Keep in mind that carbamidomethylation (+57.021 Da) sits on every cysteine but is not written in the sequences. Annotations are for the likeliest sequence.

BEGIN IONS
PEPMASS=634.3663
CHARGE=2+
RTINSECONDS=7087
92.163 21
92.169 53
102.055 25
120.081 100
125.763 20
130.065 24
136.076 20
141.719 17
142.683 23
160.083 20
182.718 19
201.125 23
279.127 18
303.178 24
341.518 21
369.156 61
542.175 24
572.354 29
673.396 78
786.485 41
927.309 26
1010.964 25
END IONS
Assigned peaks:
y3	303.18
b3	369.16
y6	572.35
y7	673.40
y8	786.49
Ranking:
1. (pyro)-QWALLTGLVGAR (confidence 90%)
Modifications: cyclisation to pyroglutamate on the N-terminus
Chemical formula: C59H94N16O15
Intensity explained: 33%
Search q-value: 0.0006
Protein match: Spectrin beta chain (Sptbn4, Q8VIE5)
Location: 517-528
Protein's organism: Mus musculus
Stretches of unproven order: Q1-A3, G7-V9, G10-R12

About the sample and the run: Sample organism: Mus musculus. Conditions of this sample: material: brain tryptic digest; dose: 100 ng peptide injected. The enzyme used for digestion was trypsin. The instrument in this experiment was Q Exactive; ions were fragmented by HCD.